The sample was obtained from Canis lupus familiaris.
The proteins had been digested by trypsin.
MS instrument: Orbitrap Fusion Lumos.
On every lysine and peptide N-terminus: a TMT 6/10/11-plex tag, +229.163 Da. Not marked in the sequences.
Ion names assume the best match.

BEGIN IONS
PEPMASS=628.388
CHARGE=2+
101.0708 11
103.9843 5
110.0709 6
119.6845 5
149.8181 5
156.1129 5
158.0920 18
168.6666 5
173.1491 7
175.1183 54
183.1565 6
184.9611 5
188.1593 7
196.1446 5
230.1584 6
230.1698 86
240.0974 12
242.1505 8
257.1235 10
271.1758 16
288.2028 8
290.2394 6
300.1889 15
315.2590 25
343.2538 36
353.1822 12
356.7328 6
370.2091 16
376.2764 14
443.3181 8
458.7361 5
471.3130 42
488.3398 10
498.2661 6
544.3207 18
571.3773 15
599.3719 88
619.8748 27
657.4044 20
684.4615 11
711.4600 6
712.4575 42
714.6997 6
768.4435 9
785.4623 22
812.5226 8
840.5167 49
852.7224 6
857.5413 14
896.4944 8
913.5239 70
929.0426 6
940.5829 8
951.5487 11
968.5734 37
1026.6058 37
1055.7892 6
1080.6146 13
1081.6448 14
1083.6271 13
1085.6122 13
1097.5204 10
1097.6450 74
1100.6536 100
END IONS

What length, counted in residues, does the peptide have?
8 residues long.

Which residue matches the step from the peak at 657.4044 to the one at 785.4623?
The two peaks differ by 128.0579; this matches glutamine (Q), residue mass 128.0586.

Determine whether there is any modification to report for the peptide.
None.

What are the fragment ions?
m/z 175.12: y1 +R
m/z 288.20: y2 +L
m/z 544.32: y4 +QQ
m/z 657.40: y5 +L
m/z 785.46: y6 +Q
m/z 913.52: y7 +Q
m/z 343.25: b1 +L
m/z 471.31: b2 +Q
m/z 599.37: b3 +Q
m/z 712.46: b4 +L
m/z 840.52: b5 +Q
m/z 968.57: b6 +Q
m/z 158.09: y1-17
m/z 271.18: y2-17
m/z 768.44: y6-17
m/z 896.49: y7-17
m/z 951.55: b6-17
m/z 315.26: a1
m/z 443.32: a2
m/z 571.38: a3
m/z 684.46: a4
m/z 812.52: a5
m/z 940.58: a6
m/z 619.87: p-17^2+
m/z 242.15: int(QL)
m/z 257.12: int(QQ)
m/z 370.21: int(QQL)
m/z 498.27: int(QQLQ)
m/z 101.07: immonium Q
m/z 230.17: tag ion

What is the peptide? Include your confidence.
LQQLQQLR - 99%

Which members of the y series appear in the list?
y1, y2, y4, y5, y6 and y7.